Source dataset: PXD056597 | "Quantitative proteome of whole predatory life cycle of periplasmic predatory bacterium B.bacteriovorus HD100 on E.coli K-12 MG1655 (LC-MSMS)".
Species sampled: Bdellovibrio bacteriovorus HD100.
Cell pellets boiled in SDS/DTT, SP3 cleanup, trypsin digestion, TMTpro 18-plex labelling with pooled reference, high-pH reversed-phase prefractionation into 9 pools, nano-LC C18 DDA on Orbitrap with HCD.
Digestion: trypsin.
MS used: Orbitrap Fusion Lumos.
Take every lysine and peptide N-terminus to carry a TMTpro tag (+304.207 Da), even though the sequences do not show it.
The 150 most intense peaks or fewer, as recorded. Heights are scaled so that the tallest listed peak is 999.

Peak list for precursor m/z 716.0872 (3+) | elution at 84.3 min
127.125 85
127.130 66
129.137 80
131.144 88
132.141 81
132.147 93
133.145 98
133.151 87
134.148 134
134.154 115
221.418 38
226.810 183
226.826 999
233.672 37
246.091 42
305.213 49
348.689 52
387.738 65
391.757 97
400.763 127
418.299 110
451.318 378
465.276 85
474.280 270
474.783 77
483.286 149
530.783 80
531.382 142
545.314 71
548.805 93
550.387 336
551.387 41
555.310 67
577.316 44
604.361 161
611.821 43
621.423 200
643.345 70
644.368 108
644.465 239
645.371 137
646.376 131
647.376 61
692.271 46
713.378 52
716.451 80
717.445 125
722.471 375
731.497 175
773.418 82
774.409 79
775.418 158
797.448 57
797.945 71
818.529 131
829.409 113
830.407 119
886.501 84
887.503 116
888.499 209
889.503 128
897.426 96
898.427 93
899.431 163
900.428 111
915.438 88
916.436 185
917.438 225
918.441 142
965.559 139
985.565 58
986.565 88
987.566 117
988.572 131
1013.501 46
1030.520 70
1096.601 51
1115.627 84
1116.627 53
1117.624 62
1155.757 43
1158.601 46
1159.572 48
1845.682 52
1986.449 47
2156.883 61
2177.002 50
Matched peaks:
451.318 → y1 +K
550.387 → y2 +V
621.423 → y3 +A
722.471 → y4 +T
418.299 → b1 +I
531.382 → b2 +L
644.465 → b3 +L
731.497 → b4 +S
818.529 → b5 +S
965.559 → b6 +M(+15.99)
1096.601 → b7 +M
305.213 → cleaved tag
127.125 → tag reporter
127.130 → tag reporter
129.137 → tag reporter
131.144 → tag reporter
132.141 → tag reporter
132.147 → tag reporter
133.145 → tag reporter
133.151 → tag reporter
134.148 → tag reporter
134.154 → tag reporter
551.387 → y2 iso1
Match: ILLSSM(+15.99)MGSAITAVK
Certainty: 99%
Lower-ranked matches: -
Monoisotopic mass: 2145.2398 Da; Bond coverage: 11 of 14; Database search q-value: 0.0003; Protein: DNA-directed RNA polymerase subunit alpha (rpoA, Q6MJ36); Protein's organism: Bdellovibrio bacteriovorus; Observed mass: 2145.240 Da